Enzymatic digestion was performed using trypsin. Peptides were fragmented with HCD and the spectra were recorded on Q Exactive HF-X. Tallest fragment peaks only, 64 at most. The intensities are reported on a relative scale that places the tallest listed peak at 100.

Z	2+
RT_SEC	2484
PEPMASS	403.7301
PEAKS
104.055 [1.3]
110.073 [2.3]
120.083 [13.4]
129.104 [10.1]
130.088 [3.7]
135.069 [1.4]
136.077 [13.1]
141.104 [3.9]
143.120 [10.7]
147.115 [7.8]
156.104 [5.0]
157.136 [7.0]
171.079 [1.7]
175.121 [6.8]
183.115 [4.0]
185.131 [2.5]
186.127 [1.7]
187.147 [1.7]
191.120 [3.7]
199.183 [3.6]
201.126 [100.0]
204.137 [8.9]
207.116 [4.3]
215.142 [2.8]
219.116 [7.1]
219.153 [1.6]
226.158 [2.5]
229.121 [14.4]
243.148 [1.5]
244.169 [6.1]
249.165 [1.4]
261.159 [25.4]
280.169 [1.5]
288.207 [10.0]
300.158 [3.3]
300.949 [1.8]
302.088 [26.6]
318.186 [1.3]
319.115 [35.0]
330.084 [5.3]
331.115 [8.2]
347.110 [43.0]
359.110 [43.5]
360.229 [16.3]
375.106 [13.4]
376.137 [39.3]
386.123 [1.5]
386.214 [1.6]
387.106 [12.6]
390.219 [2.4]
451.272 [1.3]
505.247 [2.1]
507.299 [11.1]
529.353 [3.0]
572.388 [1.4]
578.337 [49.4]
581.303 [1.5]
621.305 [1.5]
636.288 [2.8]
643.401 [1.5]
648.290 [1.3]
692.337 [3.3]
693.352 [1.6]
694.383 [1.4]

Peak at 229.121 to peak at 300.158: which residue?
Taking the difference yields 71.037, in agreement with alanine (A), residue mass 71.037.

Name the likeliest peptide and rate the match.
DIAFVGGK [near certain]

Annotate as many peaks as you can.
147.12  y1
204.14  y2
261.16  y3
360.23  y4
507.30  y5
578.34  y6
229.12  b2
300.16  b3
129.10  y1-H2O
130.09  y1-NH3
186.13  y2-H2O
243.15  y3-H2O
201.13  a2
157.14  int. IA-CO
185.13  int. IA
191.12  int. AF-CO
219.12  int. AF
318.19  int. AFV
120.08  immonium F

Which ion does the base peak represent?
Assignment for m/z 201.126: a2, i.e. the first 2 residues (DI), charge 1+, minus CO.